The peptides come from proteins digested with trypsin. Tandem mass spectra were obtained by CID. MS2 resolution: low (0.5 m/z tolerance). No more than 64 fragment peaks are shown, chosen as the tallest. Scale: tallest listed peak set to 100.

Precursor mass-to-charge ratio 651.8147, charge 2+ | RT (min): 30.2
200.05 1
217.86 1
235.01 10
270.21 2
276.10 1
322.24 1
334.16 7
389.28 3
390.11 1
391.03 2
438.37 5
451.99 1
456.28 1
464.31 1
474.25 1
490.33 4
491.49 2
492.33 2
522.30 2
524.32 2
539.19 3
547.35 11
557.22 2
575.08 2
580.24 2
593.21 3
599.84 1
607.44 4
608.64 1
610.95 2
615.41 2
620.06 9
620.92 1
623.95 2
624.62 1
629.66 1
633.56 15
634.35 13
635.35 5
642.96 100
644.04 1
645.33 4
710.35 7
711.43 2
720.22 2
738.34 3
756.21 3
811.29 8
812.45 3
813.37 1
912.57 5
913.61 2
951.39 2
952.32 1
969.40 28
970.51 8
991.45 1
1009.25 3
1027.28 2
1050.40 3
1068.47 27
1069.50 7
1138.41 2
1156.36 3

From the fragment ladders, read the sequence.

Precursor at m/z 651.8147 and 2+, hence neutral mass 1301.615 Da.

y series, read from the C-terminus, starting from water plus a proton (19.018):
y(n) 389.28: +370.26 = a stretch of undetermined residues
y(n) 490.33: +101.05 = T
y(n) 547.35: +57.02 = G
y(n) 710.35: +163.00 = Y
y(n) 811.29: +100.94 = T
y(n) 912.57: +101.28 = T
y(n) 969.40: +56.83 = G
y(n) 1068.47: +99.07 = V
Interval from the last y ion to the full peptide (MH+): 234.15 = a stretch of undetermined residues

b series from the N-terminal end, starting value H+ (1.007):
b(n) 235.01: +234.00 = a stretch of undetermined residues
b(n) 334.16: +99.15 = V
b(n) 391.03: +56.87 = G
b(n) 492.33: +101.30 = T
b(n) 593.21: +100.88 = T
b(n) 756.21: +163.00 = Y
b(n) 1156.36: +400.15 = a stretch of undetermined residues
Whole peptide (MH+, less water) minus the last b ion: 128.25 = K/Q

Between the cleavages of b 1156.36 and y 389.28, by the precursor mass: 242.01 = tentatively E + L/I, or K/Q + N, order unknown

The steps fix <234.00>VGTTYGT<242.01>(K/Q), where a mass stands for residues that they leave open.

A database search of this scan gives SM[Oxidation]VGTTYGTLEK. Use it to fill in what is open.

The gap of 234.00 is SM[Oxidation], calculated 234.067.
The gap of 242.01 is LE, calculated 242.127.
Whole peptide: calculated 1301.617 Da, measured 1301.615.

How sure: 0.99
Peak labels:
235.01 b(2)
334.16 b(3)
389.28 y(3)
391.03 b(4)
490.33 y(4)
492.33 b(5)
547.35 y(5)
575.08 b(6)-H2O
593.21 b(6)
642.96 precursor-H2O++
710.35 y(6)
711.43 y(6) isotope
738.34 b(7)-H2O
756.21 b(7)
811.29 y(7)
812.45 y(7) isotope
912.57 y(8)
913.61 y(8) isotope
969.40 y(9)
970.51 y(9) isotope
1050.40 y(10)-H2O
1068.47 y(10)
1069.50 y(10) isotope
1138.41 b(11)-H2O
1156.36 b(11)